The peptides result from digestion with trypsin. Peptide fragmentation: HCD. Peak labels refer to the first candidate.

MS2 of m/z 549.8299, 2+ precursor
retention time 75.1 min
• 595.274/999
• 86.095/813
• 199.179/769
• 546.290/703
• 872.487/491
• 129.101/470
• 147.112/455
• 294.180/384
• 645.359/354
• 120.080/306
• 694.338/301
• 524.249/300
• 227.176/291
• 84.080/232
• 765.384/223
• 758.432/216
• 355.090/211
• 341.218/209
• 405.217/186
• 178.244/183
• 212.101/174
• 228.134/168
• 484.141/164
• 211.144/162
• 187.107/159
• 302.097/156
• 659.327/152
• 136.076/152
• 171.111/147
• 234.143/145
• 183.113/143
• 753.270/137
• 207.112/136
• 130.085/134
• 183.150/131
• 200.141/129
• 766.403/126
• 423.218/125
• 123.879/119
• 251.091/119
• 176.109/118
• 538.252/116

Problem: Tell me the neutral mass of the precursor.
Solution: M = (m/z − 1.00728) × 2 = 1097.645 Da.

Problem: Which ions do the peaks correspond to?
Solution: 84.080: immonium K-NH3 | 86.095: immonium L/I | 129.101: y1-H2O+ | 130.085: y1-NH3+ | 147.112: y1+ | 199.179: a2+ | 200.141: internal-IN-CO | 212.101: internal-PN | 227.176: b2+ | 228.134: internal-IN | 234.143: y2+ | 341.218: b3+ | 546.290: y5+ | 645.359: y6+ | 758.432: y7+ | 872.487: y8+

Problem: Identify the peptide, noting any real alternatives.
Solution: LINIVPNTSK (confidence 99%)

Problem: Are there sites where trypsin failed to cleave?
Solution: It has none.

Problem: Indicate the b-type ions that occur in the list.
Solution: b2 and b3.